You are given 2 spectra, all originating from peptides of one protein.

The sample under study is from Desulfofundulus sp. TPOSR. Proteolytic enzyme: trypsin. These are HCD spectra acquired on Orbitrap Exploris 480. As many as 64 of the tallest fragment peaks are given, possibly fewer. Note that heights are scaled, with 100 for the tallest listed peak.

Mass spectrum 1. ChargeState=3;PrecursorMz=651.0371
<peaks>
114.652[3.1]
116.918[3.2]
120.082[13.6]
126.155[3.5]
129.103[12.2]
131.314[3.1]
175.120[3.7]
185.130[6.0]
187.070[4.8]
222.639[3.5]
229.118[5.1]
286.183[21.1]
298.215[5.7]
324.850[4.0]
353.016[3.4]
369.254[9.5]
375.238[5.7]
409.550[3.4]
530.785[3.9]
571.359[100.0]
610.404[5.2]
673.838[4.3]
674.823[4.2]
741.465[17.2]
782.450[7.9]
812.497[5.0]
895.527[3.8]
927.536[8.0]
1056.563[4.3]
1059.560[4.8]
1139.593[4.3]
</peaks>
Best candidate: IALALQDGLEDAGIPVTVR
Confidence in the match: near certain, 99%
Fragment annotation: {"175.12": "y(1)", "185.13": "b(2)", "286.18": "y(5)++", "298.22": "b(3)", "369.25": "b(4)", "375.24": "y(3)", "571.36": "y(5)", "610.40": "b(6)", "741.47": "y(7)", "782.45": "b(8)", "812.50": "y(8)", "895.53": "b(9)", "927.54": "y(9)", "1056.56": "y(10)", "1139.59": "b(11)"}

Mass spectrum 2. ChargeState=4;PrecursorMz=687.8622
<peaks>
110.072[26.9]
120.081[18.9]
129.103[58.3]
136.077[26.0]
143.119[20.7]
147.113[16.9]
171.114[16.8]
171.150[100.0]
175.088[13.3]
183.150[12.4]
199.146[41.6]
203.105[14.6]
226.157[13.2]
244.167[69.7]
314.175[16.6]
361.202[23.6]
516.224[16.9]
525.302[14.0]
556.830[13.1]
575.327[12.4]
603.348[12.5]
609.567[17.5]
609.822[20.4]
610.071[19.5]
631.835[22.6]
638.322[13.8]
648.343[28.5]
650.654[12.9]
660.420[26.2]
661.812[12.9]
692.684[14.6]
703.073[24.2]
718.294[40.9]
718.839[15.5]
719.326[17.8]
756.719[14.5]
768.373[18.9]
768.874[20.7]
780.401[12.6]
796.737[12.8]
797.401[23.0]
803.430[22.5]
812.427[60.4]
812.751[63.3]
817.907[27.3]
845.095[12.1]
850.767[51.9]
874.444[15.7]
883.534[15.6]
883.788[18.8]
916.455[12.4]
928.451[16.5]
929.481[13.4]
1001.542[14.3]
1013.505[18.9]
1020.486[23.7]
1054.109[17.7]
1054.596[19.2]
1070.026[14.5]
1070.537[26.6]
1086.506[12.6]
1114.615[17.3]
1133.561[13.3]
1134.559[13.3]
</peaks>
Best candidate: VVDPAKIDYLVVNHVEMDHSGSVPK
Confidence in the match: near certain, 99%
Fragment annotation: {"110.07": "immonium H", "129.10": "y(1)-H2O", "136.08": "immonium Y", "147.11": "y(1)", "171.15": "a(2)", "199.15": "b(2)", "226.16": "y(2)-H2O", "244.17": "y(2)", "314.18": "b(3)", "609.57": "y(22)++++", "609.82": "y(22)++++ M+1", "610.07": "y(22)++++ M+2", "638.32": "y(23)++++", "661.81": "y(12)++", "718.84": "y(13)++", "768.37": "y(14)++", "768.87": "y(14)++ M+1", "812.43": "y(22)+++", "817.91": "y(15)++", "850.77": "y(23)+++", "874.44": "y(16)++", "883.79": "y(24)+++", "1001.54": "b(9)", "1013.51": "y(18)++", "1070.03": "y(19)++", "1070.54": "y(19)++ M+1", "1086.51": "y(10)", "1114.62": "b(10)"}

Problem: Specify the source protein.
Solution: Flavorubredoxin (SAMN02745219_01640, A0A1M6G5M6, Desulfofundulus thermosubterraneus).

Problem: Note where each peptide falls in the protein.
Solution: VVDPAKIDYLVVNHVEMDHSGSVPK (65-89), IALALQDGLEDAGIPVTVR (263-281).

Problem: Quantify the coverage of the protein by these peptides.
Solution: They account for 44 of the protein's 390 residues (11%).